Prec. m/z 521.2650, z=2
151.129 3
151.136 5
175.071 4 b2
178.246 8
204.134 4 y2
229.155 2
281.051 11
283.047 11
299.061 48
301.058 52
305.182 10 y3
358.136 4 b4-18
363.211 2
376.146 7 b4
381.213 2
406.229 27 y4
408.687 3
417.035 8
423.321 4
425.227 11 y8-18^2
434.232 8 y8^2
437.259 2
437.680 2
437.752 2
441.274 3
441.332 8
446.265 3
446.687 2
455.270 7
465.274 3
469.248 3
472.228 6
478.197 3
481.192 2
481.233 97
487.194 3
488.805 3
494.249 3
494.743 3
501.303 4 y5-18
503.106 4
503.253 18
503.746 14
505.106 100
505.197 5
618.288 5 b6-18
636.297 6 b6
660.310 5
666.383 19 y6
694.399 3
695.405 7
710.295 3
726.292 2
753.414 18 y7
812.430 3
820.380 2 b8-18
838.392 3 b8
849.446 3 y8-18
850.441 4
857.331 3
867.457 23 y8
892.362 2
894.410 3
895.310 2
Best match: SSNSFITTGK
Probability: 0.99
Alternative assignments: none
Mass error: +1.5 ppm; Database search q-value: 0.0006; Protein match: Lipopolysaccharide-responsive and beige-like anchor protein (LRBA, P50851); Measured neutral mass: 1040.515 Da

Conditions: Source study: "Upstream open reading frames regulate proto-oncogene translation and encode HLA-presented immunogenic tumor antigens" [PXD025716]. The sample was obtained from Homo sapiens. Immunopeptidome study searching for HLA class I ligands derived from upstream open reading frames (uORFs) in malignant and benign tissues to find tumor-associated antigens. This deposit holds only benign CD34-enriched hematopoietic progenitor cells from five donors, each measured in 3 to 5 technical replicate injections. Recorded for this sample: material: CD34-enriched hematopoietic progenitor cells from mobilized blood; clinical group: benign (no hematological malignancy); extract: HLA class I peptides (W6/32 immunoaffinity); method: nano-LC-MS/MS, Orbitrap Fusion Lumos, CID, positive. Sample preparation did not include digestion with a protease. The fragments were produced by CID.